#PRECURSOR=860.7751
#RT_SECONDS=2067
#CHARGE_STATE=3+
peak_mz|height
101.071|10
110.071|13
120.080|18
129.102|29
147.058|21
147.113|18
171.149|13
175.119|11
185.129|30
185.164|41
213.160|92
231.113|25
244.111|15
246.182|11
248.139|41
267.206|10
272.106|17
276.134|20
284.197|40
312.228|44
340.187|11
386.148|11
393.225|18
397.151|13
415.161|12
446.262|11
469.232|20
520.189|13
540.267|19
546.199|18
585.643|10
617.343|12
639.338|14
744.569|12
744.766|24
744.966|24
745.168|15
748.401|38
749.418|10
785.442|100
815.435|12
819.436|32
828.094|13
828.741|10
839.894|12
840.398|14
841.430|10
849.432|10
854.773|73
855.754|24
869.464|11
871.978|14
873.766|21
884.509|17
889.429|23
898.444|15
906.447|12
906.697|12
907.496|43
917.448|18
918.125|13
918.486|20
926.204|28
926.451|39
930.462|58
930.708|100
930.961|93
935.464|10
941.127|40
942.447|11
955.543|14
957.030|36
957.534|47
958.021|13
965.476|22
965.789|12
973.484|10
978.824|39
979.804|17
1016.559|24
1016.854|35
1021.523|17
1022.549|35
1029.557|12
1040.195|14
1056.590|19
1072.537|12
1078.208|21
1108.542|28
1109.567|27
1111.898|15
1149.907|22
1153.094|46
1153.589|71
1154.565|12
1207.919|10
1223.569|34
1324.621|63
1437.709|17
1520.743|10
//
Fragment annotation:
| m/z | ion |
|---|---|
| 785.44 | y7 |
| 854.77 | precursor-18^3 |
| 1153.59 | y21^2 iso1 |
| 957.53 | y18^2 iso1 |
| 1153.09 | y21^2 |
| 907.50 | y17^2 |
| 248.14 | a2 |
| 284.20 | internal VAL |
| 957.03 | y18^2 |
| 1022.55 | y19^2 |
| 129.10 | y1-18 |
| 1109.57 | y20^2 |
| 889.43 | b16-18^2 |
| 276.13 | b2 |
| 469.23 | internal PIEE |
| 540.27 | internal PIEEA |
| 1056.59 | y10 |
| 393.23 | y7^2 |
| 147.11 | y1 |
| 120.08 | F immonium |
| 884.51 | y8 |
| 898.44 | b16^2 |
| 955.54 | y9 |
| 840.40 | b15-18^2 iso1 |
| 871.98 | y16^2 |
| 639.34 | internal PIEEAV |
| 520.19 | b4-17 |
| 815.44 | y15^2 |
| 839.89 | b15-18^2 |
| 446.26 | y4 |
| 340.19 | internal PIE |
| 246.18 | y2 |
| 101.07 | a1 |
Candidate sequences:
- QFSC(pam)MVALRGTQMTAVPIEEAVK (90%)
Modifications: propionamide on C4; Molecular formula: C111H186N30O34S3; Precursor mass error: +4.8 ppm; Intensity explained: 37%; Bond coverage: 14 of 22; Species: Akkermansia muciniphila; Observed mass: 2579.303 Da; Residues the ladder does not order: Q1-F2, R9-M13, P17-E19, E20-A21

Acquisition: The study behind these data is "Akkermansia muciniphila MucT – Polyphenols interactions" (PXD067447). The analysed material came from Akkermansia muciniphila ATCC BAA-835. The sample: strain: MucT (ATCC BAA-835); material: cells; medium: basal medium; treatment: vehicle control; time: 21 h. Peptides were produced with trypsin as the protease. MS2 spectra: HCD, acquired on Orbitrap Exploris 480.